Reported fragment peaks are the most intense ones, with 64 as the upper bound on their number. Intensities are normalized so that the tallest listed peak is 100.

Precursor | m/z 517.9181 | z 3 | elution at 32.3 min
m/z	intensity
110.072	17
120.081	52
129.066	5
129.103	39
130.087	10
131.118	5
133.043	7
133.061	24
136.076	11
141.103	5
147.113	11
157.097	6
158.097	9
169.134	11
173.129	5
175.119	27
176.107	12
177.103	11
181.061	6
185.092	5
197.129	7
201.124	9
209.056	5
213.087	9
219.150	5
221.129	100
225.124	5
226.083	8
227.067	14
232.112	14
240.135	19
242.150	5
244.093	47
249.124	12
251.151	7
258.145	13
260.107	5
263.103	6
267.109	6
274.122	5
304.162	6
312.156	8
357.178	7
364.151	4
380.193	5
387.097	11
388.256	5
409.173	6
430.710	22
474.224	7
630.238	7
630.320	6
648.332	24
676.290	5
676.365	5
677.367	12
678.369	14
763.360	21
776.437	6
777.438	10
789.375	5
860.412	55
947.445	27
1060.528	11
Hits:
* TFDQLSPDESKER [0.99]
Mods: none
Molecular formula: C65H102N18O26
Monoisotopic mass: 1550.7213 Da
Precursor mass error: +7.2 ppm
Matched intensity: 59%
Backbone bonds with an ion: 9 of 12
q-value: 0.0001
Protein: Reticulocalbin-1 (Rcn1, Q05186)
Species: Mus musculus
Neutral mass: 1550.732 Da
Order not fixed by the main ion series: T1-F2, E9-K11
Assignments: 120.08 -> imm(F); 157.10 -> internal-SP-CO; 173.13 -> internal-LS-CO; 175.12 -> y1; 185.09 -> internal-SP; 201.12 -> internal-LS; 213.09 -> internal-PD; 221.13 -> a2; 240.14 -> internal-KE-H2O; 242.15 -> internal-QL; 244.09 -> internal-DQ; 249.12 -> b2; 258.15 -> internal-KE; 263.10 -> internal-FD; 304.16 -> y2; 357.18 -> internal-DQL; 364.15 -> b3; 430.71 -> y7^2; 474.22 -> y8^2; 630.32 -> y5-H2O; 648.33 -> y5; 763.36 -> y6; 789.38 -> b7; 860.41 -> y7; 947.45 -> y8; 1060.53 -> y9

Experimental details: Species of origin: Mus musculus. Experimental condition: strain: C57BL/6J; material: isolated lung alveolar type 2 cells; genotype: wild type (WT/CreERT). Proteins were proteolysed with trypsin. Instrument = Q Exactive HF; fragmentation = HCD.